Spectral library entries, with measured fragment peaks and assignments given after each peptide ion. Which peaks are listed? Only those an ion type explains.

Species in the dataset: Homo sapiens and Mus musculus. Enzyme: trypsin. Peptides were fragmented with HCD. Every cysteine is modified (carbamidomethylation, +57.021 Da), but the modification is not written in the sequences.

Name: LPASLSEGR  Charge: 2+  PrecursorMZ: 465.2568
158.092:8 y1-NH3
175.120:31 y1
183.150:28 a2
211.145:25 b2
232.141:21 y2
256.129:12 int PAS
369.211:7 b4
399.711:7 y8-H2O²⁺
408.713:51 y8²⁺
448.216:35 y4
561.300:20 y5
648.333:78 y6
719.369:100 y7
816.426:31 y8
ID confidence: very high

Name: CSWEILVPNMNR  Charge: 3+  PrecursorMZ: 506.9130
102.056:8 imm. E
104.054:7 imm. M
158.093:5 y1-NH3
159.092:11 imm. W
169.134:5 int VP-CO
175.119:22 y1
185.165:9 int LV-CO
197.129:5 int VP
212.103:14 int PN
213.160:4 int LV
215.140:5 int EI-CO
243.135:7 int EI
274.120:6 int SW
289.161:5 y2
307.640:4 y5-NH3²⁺
316.157:22 y5²⁺
385.153:4 int SWE-H2O
403.164:10 int SWE
416.139:5 b3-H2O
420.202:10 y3
429.214:6 int WEI
434.148:8 b3
516.246:6 int SWEI
517.222:5 y4-NH3
534.246:24 y4
563.193:27 b4
614.268:7 y5-NH3
631.299:100 y5
648.282:4 a5
658.268:6 b5-H2O
676.275:15 b5
730.364:7 y6
ID confidence: very high

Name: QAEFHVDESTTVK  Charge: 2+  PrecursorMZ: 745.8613
101.071:9 a1
102.055:13 imm. E
110.072:32 imm. H
120.081:26 imm. F
129.103:42 y1-H2O
130.087:38 y1-NH3
147.113:68 y1
172.108:20 a2
173.129:9 int TV-CO
182.093:18 b2-H2O
183.077:10 b2-NH3
200.103:30 b2
201.124:12 int TV
246.181:28 y2
311.136:12 b3-H2O
312.120:9 b3-NH3
329.145:28 b3
347.230:13 y3
458.207:7 b4-H2O
508.255:31 y9²⁺
535.312:12 y5
581.795:12 y10²⁺
585.277:8 a5
595.259:7 b5-H2O
596.247:32 b5-NH3
613.279:10 b5
664.346:22 y6
681.838:8 y12²⁺
695.324:11 b6-NH3
712.347:8 b6
736.854:59 precursor-H2O²⁺
737.351:100 precursor-NH3²⁺
779.381:40 y7
810.349:12 b7-NH3
878.447:42 y8
939.387:13 b8-NH3
1015.508:37 y9
1162.580:17 y10
1291.626:11 y11
ID confidence: very high